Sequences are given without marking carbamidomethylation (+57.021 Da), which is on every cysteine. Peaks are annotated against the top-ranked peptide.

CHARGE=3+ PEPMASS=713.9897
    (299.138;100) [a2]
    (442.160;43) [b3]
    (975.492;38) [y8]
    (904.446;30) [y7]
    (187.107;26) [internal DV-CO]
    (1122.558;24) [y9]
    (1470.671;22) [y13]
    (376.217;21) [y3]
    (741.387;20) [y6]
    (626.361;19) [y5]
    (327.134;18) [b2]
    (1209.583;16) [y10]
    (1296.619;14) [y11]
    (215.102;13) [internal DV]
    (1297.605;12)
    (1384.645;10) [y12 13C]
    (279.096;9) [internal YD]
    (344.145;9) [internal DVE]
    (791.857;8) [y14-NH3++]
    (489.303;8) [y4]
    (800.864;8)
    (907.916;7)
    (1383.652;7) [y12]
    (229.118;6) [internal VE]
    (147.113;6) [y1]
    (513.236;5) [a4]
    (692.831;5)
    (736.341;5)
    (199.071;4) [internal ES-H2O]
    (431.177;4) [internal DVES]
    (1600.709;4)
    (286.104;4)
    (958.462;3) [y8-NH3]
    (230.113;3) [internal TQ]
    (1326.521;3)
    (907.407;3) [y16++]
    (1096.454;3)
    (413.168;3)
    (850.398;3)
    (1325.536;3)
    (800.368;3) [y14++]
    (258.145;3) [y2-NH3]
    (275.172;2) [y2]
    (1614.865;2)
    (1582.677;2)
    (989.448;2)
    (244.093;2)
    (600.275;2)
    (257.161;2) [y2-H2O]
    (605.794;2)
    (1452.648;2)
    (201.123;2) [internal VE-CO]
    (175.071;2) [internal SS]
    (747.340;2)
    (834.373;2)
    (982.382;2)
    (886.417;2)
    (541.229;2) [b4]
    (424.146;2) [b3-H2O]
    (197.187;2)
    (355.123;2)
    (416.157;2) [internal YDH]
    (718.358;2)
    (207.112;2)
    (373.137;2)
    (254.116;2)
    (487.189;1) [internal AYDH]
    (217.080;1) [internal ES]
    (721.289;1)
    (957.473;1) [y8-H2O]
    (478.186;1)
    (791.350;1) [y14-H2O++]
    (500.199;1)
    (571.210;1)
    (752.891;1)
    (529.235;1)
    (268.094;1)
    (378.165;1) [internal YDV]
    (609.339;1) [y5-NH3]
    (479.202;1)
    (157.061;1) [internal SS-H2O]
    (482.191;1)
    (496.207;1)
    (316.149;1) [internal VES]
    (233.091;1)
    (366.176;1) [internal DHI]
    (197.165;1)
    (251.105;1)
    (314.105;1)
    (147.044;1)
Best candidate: YYDVESSSSFAYDHITQK, confident, 99%
PTMs: none; Formula: C96H134N22O34; Error: +1.9 ppm; Bonds covered: 16 of 17; Source protein: F-actin-capping protein subunit alpha (SMACR_06334, A0A8S8ZZZ7); Taxon: Sordaria macrospora; Observed mass: 2138.947 Da; Residues whose order the peaks leave open: none

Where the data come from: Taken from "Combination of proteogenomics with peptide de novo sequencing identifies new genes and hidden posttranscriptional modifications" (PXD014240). Sample species: Sordaria macrospora. Recorded for this sample: strain: R19027 (wild type); genotype: wild type; genome: PRJNA391581; material: mycelium; time: 7 days; medium: BMM liquid medium; method: trypsin digestion, pH 8. Protein digestion was performed with trypsin.